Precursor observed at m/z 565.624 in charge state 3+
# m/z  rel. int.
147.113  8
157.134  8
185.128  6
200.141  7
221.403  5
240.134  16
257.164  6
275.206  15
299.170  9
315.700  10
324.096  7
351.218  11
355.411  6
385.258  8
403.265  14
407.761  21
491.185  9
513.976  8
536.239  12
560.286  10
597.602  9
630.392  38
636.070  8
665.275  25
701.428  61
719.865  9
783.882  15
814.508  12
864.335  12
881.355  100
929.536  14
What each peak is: [(147.113, "y1 +K"), (275.206, "y2 +K"), (403.265, "y3 +Q"), (630.392, "y5 +NI"), (315.700, "y5++"), (701.428, "y6 +A"), (351.218, "y6++"), (814.508, "y7 +L"), (407.761, "y7++"), (929.536, "y8 +D"), (783.882, "y13++"), (536.239, "b4"), (665.275, "b5 +E"), (881.355, "b7 +TD"), (240.134, "b2-H2O"), (864.335, "b7-NH3"), (157.134, "int(LA-CO)"), (185.128, "int(LA)"), (299.170, "int(LAN)")]
Match: KEYDETDLANIQKK [confident]
Modifications: none; Calculated monoisotopic mass: 1693.8523 Da; Bonds covered: 10 of 13; Source protein: F9L1.21 protein (At1g15270, Q9XI42); Position in protein: 20-33; Residues whose order the peaks leave open: E2-D4, N10-I11

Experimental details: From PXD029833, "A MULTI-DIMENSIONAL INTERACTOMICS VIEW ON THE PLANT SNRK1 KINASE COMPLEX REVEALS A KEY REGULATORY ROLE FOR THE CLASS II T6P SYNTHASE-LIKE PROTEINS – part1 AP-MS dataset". Origin (species): Arabidopsis thaliana. The peptides come from proteins digested with trypsin.